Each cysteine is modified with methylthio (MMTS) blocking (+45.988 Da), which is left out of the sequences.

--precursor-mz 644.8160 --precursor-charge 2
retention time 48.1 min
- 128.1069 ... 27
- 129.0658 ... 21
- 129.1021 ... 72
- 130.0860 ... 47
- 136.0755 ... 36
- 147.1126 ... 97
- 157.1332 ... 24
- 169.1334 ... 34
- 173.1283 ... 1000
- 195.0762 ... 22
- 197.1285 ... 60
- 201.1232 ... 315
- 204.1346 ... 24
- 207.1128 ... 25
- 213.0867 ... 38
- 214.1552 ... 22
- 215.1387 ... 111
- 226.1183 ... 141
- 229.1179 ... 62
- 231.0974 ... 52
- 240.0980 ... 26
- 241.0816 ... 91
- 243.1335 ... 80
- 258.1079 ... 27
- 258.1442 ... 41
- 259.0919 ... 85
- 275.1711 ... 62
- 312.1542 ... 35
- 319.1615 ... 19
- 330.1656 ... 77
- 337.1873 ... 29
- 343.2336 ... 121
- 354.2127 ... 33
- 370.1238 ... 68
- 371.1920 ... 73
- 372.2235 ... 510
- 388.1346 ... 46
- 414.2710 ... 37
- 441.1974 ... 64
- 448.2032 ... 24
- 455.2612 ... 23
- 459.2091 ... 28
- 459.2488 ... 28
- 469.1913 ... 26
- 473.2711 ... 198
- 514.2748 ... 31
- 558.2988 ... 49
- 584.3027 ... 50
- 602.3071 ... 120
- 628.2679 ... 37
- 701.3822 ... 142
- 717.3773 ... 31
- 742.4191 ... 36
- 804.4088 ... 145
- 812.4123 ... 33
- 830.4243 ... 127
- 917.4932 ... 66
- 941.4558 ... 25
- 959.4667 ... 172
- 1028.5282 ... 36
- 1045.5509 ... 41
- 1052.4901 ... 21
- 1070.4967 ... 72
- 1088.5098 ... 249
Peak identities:
147.1126 → y1 +K
275.1711 → y2 +Q
372.2235 → y3 +P
473.2711 → y4 +T
701.3822 → y6 +VE
830.4243 → y7 +E
959.4667 → y8 +E
1088.5098 → y9 +E
201.1232 → b2 +SI
330.1656 → b3 +E
459.2091 → b4 +E
129.1021 → y1-H2O
130.0860 → y1-NH3
258.1442 → y2-NH3
354.2127 → y3-H2O
455.2612 → y4-H2O
584.3027 → y5-H2O
812.4123 → y7-H2O
941.4558 → y8-H2O
1070.4967 → y9-H2O
312.1542 → b3-H2O
441.1974 → b4-H2O
173.1283 → a2
213.0867 → int(ET-H2O)
215.1387 → int(IE-CO)
226.1183 → int(PQ)
229.1179 → int(EV)
231.0974 → int(ET)
241.0816 → int(EE-H2O)
243.1335 → int(IE)
259.0919 → int(EE)
370.1238 → int(EEE-H2O)
388.1346 → int(EEE)
Matches:
* SIEEEVETPQK (high)
Elemental formula: C54H89N13O23 | Backbone bonds with an ion: 8 of 10 | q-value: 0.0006 | Protein: Nucleolar protein 56 (AXG93_2415s1090, A0A176VUP9) | Specificity: one end was not made by the enzyme | Stretches of unproven order: S1-I2, V6-E7

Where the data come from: The sample comes from Marchantia polymorpha. Cleavage enzyme: trypsin. The instrument in this experiment was Orbitrap Exploris 480; ions were fragmented by HCD.